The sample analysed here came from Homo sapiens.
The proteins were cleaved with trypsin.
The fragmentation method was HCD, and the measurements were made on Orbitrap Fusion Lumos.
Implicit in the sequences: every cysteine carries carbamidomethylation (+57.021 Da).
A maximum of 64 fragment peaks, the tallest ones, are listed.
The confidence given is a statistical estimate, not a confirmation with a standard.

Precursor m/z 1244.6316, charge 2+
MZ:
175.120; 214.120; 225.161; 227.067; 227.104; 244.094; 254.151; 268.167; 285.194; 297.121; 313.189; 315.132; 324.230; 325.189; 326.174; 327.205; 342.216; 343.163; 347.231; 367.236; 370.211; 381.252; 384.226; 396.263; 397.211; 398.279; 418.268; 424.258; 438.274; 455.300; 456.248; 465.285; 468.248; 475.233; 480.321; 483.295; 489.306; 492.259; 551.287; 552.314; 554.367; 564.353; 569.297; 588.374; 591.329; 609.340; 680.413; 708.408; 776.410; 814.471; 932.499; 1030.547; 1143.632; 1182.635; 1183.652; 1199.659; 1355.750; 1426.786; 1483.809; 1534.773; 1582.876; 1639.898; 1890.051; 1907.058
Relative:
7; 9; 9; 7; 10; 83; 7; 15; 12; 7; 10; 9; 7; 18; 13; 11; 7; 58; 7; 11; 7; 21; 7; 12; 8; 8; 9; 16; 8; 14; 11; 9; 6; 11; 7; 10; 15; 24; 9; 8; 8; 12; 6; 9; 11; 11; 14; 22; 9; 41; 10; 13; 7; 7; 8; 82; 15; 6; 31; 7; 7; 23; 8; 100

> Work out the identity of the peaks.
[(347.231, "y3"), (418.268, "y4"), (489.306, "y5"), (588.374, "y6"), (814.471, "y8"), (1030.547, "y10"), (1143.632, "y11"), (1534.773, "y14"), (244.094, "b2"), (343.163, "b3"), (456.248, "b4"), (227.067, "b2-NH3"), (297.121, "int(EGQ-H2O)"), (315.132, "int(EGQ)"), (326.174, "int(PEV)"), (397.211, "int(PEVA)"), (468.248, "int(PEVAA)"), (569.297, "int(PEVAAT)")]

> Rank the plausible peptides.
1. DQVIAEGQIEFDISEPEVAATVK	0.99